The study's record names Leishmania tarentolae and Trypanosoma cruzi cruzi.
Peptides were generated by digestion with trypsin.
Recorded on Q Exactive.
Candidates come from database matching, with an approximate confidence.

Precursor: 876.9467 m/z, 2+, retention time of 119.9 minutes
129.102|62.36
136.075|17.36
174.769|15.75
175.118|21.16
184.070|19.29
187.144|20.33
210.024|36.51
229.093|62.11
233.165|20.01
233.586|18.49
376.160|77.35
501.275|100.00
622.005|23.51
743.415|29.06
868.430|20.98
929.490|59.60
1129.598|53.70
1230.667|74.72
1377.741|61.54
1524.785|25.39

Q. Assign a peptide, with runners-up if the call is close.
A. NNFFTSLWNKPQTR
Conf.: confident
Lower-ranked matches: -

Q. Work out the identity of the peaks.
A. y1 (175.118) | b2 (229.093) | b3 (376.160) | y4 (501.275) | y6 (743.415) | p-NH3^2 (868.430) | y7 (929.490) | y9 (1129.598) | y10 (1230.667) | y11 (1377.741) | y12 (1524.785)

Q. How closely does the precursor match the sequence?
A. A theoretical m/z of 876.9445 puts the error at +2.6 ppm.

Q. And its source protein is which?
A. Uncharacterized protein (ECC02_001408, A0A7J6YFW3, Trypanosoma cruzi), residues 41 to 54 (other genes whose proteins hold it: 2).

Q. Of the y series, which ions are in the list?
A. y1, y4, y6, y7, y9, y10, y11 and y12.